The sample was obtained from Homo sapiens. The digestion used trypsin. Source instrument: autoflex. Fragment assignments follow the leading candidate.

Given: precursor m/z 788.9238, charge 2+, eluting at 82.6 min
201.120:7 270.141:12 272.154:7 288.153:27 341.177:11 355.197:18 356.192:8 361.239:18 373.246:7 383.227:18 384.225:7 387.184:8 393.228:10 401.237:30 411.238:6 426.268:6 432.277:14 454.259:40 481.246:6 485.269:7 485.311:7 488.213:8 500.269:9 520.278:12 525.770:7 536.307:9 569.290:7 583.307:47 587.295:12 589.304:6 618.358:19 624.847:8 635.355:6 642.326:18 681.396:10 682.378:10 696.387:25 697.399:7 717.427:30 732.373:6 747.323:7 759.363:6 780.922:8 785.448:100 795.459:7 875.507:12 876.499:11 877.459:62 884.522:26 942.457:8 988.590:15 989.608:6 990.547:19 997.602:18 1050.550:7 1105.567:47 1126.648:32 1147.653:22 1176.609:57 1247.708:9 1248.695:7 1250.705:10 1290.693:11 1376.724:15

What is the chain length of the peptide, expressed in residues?
Number of residues: 14.

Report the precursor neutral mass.
1575.833 Da = 2 × (m/z − 1.00728).

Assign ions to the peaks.
361.239: y3, 432.277: y4, 618.358: y5, 717.427: y6, 877.459: y7, 990.547: y8, 1105.567: y9, 1176.609: y10, 1376.724: y12, 201.120: b2, 288.153: b3, 401.237: b4, 587.295: b6, 270.141: b3-H2O, 383.227: b4-H2O, 454.259: b5-H2O, 569.290: b6-H2O, 682.378: b7-H2O, 373.246: a4, 387.184: internal SLAD, 488.213: internal DLC[+57.0215]V

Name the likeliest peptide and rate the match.
SLSLADLC[+57.0215]VWATLK, confident

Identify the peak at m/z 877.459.
The identity of the m/z 877.459 peak is y7: the last 7 residues (CVWATLK), charge 1+.

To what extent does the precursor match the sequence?
The error is 0.0 ppm, given a calculated m/z of 788.9238.

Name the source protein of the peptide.
Bifunctional glutamate/proline--tRNA ligase (EPRS1, P07814), residues 116 to 129.

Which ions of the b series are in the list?
b2, b3, b4 and b6.